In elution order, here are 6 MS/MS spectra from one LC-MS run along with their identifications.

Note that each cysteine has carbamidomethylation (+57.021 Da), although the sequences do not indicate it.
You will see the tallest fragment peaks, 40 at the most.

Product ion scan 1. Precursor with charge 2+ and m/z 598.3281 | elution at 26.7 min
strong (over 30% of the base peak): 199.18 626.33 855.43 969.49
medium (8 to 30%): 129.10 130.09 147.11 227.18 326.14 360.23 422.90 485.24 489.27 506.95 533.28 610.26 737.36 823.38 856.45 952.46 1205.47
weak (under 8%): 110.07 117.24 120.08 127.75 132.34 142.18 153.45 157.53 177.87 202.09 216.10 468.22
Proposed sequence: IINTQHENVK
Assignment confidence: 0.99
Mods: none; Calculated mass: 1194.6357 Da; Bonds covered: 6 of 9; From protein: Glycerol-3-phosphate dehydrogenase [NAD(+)], cytoplasmic (GPD1, P21695); Position in protein: 53-62
Annotation: y(1) 147.11 | y(3) 360.23 | y(4) 489.27 | y(5) 626.33 | y(7) 855.43 | y(8) 969.49 | y(8) 2+ 485.24 | b(2) 227.18 | y(1)-H2O 129.10 | y(1)-NH3 130.09 | y(6)-NH3 737.36 | y(8)-NH3 952.46 | y(9)-NH3 2+ 533.28 | a(2) 199.18 | internal NT 216.10 | immonium H 110.07

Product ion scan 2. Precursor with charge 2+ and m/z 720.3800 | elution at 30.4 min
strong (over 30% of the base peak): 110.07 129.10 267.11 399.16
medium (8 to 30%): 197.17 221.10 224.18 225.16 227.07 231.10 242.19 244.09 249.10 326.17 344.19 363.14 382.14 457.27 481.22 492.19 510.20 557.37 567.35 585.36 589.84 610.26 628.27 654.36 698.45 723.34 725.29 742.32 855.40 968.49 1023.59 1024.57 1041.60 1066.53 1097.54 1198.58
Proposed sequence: KLTEIINTQHEN
Assignment confidence: 0.99
Mods: none; Calculated mass: 1438.7416 Da; Bonds covered: 10 of 11; From protein: Glycerol-3-phosphate dehydrogenase [NAD(+)], cytoplasmic (GPD1, P21695); Position in protein: 49-60
Annotation: y(3) 399.16 | y(5) 628.27 | y(6) 742.32 | y(7) 855.40 | y(8) 968.49 | y(9) 1097.54 | y(10) 1198.58 | b(2) 242.19 | b(5) 585.36 | b(6) 698.45 | b(8) 2+ 457.27 | b(9) 1041.60 | b(10) 2+ 589.84 | b(11) 2+ 654.36 | y(2)-H2O 244.09 | y(3)-NH3 382.14 | y(4)-NH3 510.20 | y(5)-H2O 610.26 | y(6)-NH3 725.29 | y(6)-NH3 2+ 363.14 | b(2)-H2O 224.18 | b(2)-NH3 225.16 | b(5)-H2O 567.35 | b(9)-H2O 1023.59 | b(9)-NH3 1024.57 | a(5) 557.37 | internal TE 231.10 | internal HE-H2O 249.10 | internal HE 267.11 | internal NTQH 481.22 | immonium H 110.07

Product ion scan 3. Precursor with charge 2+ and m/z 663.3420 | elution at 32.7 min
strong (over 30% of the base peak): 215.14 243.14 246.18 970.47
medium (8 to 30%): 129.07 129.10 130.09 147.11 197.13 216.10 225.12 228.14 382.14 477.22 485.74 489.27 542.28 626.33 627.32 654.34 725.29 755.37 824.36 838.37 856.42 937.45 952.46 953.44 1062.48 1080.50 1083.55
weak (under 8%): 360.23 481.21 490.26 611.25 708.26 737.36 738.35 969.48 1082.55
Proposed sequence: EIINTQ[Deamidated]HENVK
Assignment confidence: 0.85
Other possibilities: EIINTQHEN[Deamidated]VK (0.15)
Mods: deamidation on Q6; Calculated mass: 1324.6623 Da; Bonds covered: 9 of 10; From protein: Glycerol-3-phosphate dehydrogenase [NAD(+)], cytoplasmic (GPD1, P21695); Position in protein: 52-62
Annotation (best match): y(1) 147.11 | y(2) 246.18 | y(3) 360.23 | y(4) 489.27 | y(5) 626.33 | y(6) 755.37 | y(7) 856.42 | y(8) 970.47 | y(8) 2+ 485.74 | y(9) 1083.55 | y(9) 2+ 542.28 | b(2) 243.14 | b(9) 1080.50 | y(1)-H2O 129.10 | y(1)-NH3 130.09 | y(6)-H2O 737.36 | y(6)-NH3 738.35 | y(8)-H2O 952.46 | y(8)-NH3 953.44 | y(8)-NH3 2+ 477.22 | b(2)-H2O 225.12 | b(9)-H2O 1062.48 | a(2) 215.14 | precursor-H2O 2+ 654.34 | internal NT 216.10 | internal IN 228.14

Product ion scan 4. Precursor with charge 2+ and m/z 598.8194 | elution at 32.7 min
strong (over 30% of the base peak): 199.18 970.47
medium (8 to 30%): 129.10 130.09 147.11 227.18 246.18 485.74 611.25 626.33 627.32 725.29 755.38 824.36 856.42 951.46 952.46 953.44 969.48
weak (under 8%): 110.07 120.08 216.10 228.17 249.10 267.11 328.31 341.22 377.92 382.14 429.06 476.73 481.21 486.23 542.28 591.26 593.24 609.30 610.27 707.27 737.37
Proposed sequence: IINTQHEN[Deamidated]VK
Assignment confidence: 0.90
Other possibilities: IINTQ[Deamidated]HENVK (0.10)
Mods: deamidation on N8; Calculated mass: 1195.6197 Da; Bonds covered: 7 of 9; From protein: Glycerol-3-phosphate dehydrogenase [NAD(+)], cytoplasmic (GPD1, P21695); Position in protein: 53-62
Annotation (best match): y(1) 147.11 | y(2) 246.18 | y(5) 627.32 | y(6) 755.38 | y(7) 856.42 | y(8) 970.47 | y(8) 2+ 485.74 | y(9) 2+ 542.28 | b(2) 227.18 | b(3) 341.22 | b(8) 951.46 | y(1)-H2O 129.10 | y(1)-NH3 130.09 | y(5)-H2O 609.30 | y(6)-H2O 737.37 | y(8)-H2O 952.46 | y(8)-NH3 953.44 | y(8)-H2O 2+ 476.73 | a(2) 199.18 | internal NT 216.10 | internal HE-H2O 249.10 | internal HE 267.11 | internal HEN[Deamidated] 382.14 | internal HEN[Deamidated]V 481.21 | immonium H 110.07

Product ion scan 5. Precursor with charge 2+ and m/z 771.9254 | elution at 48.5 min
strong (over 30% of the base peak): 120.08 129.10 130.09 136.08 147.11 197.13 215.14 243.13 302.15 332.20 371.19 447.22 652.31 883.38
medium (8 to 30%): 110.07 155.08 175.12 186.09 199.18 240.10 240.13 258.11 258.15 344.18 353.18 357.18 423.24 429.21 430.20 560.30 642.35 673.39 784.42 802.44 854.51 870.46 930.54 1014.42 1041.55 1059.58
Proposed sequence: IEQLEKELLN[Deamidated]GQK
Assignment confidence: 0.98
Mods: deamidation on N10; Calculated mass: 1541.8301 Da; Bonds covered: 10 of 12; From protein: Glycerol-3-phosphate dehydrogenase [NAD(+)], cytoplasmic (GPD1, P21695); Position in protein: 284-296
Annotation: y(1) 147.11 | y(3) 332.20 | y(4) 447.22 | y(5) 560.30 | y(6) 673.39 | y(7) 802.44 | y(8) 930.54 | y(9) 1059.58 | b(2) 243.13 | b(3) 371.19 | b(7) 870.46 | y(1)-H2O 129.10 | y(1)-NH3 130.09 | y(2)-NH3 258.15 | y(4)-H2O 429.21 | y(4)-NH3 430.20 | y(7)-H2O 784.42 | y(11)-NH3 2+ 642.35 | b(3)-H2O 353.18 | a(2) 215.14 | internal GQ 186.09 | internal EQ-H2O 240.10 | internal EQ 258.11

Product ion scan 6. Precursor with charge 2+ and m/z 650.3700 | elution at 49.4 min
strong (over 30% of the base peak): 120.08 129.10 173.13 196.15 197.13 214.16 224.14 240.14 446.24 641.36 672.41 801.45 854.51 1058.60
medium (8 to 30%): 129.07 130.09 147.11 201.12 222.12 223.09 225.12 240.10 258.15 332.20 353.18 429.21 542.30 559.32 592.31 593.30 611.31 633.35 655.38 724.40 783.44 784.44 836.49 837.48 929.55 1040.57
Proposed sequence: QLEKELLNGQK
Assignment confidence: 0.99
Mods: none; Calculated mass: 1298.7194 Da; Bonds covered: 8 of 10; From protein: Glycerol-3-phosphate dehydrogenase [NAD(+)], cytoplasmic (GPD1, P21695); Position in protein: 286-296
Annotation: y(1) 147.11 | y(3) 332.20 | y(4) 446.24 | y(5) 559.32 | y(6) 672.41 | y(7) 801.45 | y(8) 929.55 | y(9) 1058.60 | y(1)-H2O 129.10 | y(1)-NH3 130.09 | y(2)-NH3 258.15 | y(4)-NH3 429.21 | y(5)-NH3 542.30 | y(6)-NH3 655.38 | y(7)-H2O 783.44 | y(9)-H2O 1040.57 | b(2)-H2O 224.14 | b(2)-NH3 225.12 | b(3)-H2O 353.18 | b(5)-NH3 611.31 | b(6)-NH3 724.40 | b(7)-H2O 836.49 | b(7)-NH3 837.48 | a(2) 214.16 | precursor-H2O 2+ 641.36

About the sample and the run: Source species: Homo sapiens. Fragmentation type: HCD.